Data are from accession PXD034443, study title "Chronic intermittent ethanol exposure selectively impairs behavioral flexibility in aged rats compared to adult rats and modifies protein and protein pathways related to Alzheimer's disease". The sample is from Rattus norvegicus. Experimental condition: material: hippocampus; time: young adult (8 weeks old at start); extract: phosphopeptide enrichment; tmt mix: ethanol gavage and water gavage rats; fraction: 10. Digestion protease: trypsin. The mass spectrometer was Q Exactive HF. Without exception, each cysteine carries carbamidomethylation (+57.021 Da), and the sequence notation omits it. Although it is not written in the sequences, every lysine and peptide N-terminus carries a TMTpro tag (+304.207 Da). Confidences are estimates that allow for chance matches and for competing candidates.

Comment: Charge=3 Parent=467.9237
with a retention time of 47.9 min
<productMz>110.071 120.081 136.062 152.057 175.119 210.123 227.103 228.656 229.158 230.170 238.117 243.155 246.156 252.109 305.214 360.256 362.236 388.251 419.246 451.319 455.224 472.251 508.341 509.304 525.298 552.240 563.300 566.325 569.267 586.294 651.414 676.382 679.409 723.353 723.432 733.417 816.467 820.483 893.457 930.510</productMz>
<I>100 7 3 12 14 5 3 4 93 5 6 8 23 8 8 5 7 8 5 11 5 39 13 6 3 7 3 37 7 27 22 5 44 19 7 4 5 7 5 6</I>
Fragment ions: immonium H (110.071) | immonium F (120.081) | y1 (175.119) | internal PE (227.103) | y2 (246.156) | internal HN (252.109) | whole tag (305.214) | b1 (362.236) | y4-NH3 (455.224) | y4 (472.251) | b2 (509.304) | b3 (566.325) | y5-NH3 (569.267) | y5 (586.294) | a4 (651.414) | b4 (679.409) | y6 (723.353) | b5 (816.467) | y8 (893.457) | b6 (930.510)
Candidates:
  GFGLHNPEAR (prob. 0.99)
Mods: only the fixed ones
Molecular formula: C56[13C]7H97N17[15N]2O17
Monoisotopic mass: 1400.7485 Da
Error: +0.5 ppm
Matched intensity: 65%
Bonds covered: 8 of 9
Residues whose order the peaks leave open: P7-E8